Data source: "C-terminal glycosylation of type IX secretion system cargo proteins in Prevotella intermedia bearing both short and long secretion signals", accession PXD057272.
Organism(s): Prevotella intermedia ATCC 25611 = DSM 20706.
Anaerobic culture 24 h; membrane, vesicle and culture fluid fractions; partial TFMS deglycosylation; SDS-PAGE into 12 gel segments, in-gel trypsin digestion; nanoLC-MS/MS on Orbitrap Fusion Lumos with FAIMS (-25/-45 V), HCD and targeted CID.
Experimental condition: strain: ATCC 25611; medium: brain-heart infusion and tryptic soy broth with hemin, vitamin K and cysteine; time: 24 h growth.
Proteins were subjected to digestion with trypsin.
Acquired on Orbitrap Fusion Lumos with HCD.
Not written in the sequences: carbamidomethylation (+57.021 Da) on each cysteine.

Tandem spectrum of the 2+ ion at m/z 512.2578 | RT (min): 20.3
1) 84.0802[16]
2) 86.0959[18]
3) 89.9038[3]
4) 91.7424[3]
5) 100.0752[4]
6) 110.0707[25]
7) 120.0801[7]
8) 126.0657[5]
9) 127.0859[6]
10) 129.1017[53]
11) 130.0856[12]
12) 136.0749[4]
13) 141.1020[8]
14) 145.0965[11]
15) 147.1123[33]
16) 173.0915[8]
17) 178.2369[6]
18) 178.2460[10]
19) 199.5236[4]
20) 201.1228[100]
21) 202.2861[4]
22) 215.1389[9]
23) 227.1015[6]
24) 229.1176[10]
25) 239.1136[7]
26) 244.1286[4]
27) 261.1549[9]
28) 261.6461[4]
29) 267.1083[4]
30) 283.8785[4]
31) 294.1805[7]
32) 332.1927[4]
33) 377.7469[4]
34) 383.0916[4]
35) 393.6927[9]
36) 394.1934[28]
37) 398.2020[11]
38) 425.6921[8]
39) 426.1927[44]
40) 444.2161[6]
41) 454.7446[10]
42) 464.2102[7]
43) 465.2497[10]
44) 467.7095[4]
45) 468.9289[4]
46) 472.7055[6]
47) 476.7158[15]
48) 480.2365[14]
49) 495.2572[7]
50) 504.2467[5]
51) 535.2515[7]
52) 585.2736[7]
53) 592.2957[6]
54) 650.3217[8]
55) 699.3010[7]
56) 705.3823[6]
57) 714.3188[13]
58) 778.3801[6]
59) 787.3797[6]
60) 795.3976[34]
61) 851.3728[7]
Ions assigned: y1 = 147.1123, y2 = 261.1549, y3 = 332.1927, y4 = 495.2572, y7 = 795.3976, y7(2+) = 398.2020, y8(2+) = 454.7446, b2 = 229.1176, y1-H2O = 129.1017, y1-NH3 = 130.0856, y2-NH3 = 244.1286, a2 = 201.1228, int GDKY = 464.2102, immonium K-NH3 = 84.0802, immonium L/I = 86.0959, immonium Y = 136.0749
Potential peptides: {"DIGDKYANK": "99%"}
Elemental formula: C44H70N12O16 | Monoisotopic mass: 1022.5033 Da | Error: -2.2 ppm | Intensity explained: 47% | Bonds covered: 6 of 8 | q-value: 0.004 | Observed mass: 1022.501 Da | Residues the ladder does not order: G3-K5